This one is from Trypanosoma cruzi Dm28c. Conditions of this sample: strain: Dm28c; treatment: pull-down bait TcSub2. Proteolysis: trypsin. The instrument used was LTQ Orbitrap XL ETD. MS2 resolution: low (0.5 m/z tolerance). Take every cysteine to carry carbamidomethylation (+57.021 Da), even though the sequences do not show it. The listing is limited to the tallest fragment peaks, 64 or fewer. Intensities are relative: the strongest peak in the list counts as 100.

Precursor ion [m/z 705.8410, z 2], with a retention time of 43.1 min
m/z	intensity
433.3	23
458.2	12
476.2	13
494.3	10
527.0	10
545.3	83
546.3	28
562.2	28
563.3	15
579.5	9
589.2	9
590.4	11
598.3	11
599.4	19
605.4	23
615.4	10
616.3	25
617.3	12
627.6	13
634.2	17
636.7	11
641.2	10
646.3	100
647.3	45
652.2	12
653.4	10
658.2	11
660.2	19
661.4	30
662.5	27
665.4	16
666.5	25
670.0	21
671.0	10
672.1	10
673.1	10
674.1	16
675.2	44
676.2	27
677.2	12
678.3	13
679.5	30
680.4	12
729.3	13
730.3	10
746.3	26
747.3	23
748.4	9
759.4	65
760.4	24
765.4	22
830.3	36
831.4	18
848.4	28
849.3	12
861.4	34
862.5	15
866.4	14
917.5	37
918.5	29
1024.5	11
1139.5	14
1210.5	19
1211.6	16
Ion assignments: {"y4+": 433.3, "y5-NH3+": 545.3, "y5-NH3+ isotope": 546.3, "y5+": 562.2, "b6+": 665.4, "y6+": 675.2, "y7+": 746.3, "y8+": 861.4, "y8+ isotope": 862.5, "y9+": 1024.5, "y10+": 1139.5, "y11+": 1210.5, "y11+ isotope": 1211.6}
Plausible peptides: {"LSAS[+27.9949]YDALETANK": 0.85, "other": 0.15}
Elemental formula: C60H95N15O24
Monoisotopic mass: 1409.6674 Da
Error: +0.0 ppm
Share of listed intensity explained: 26%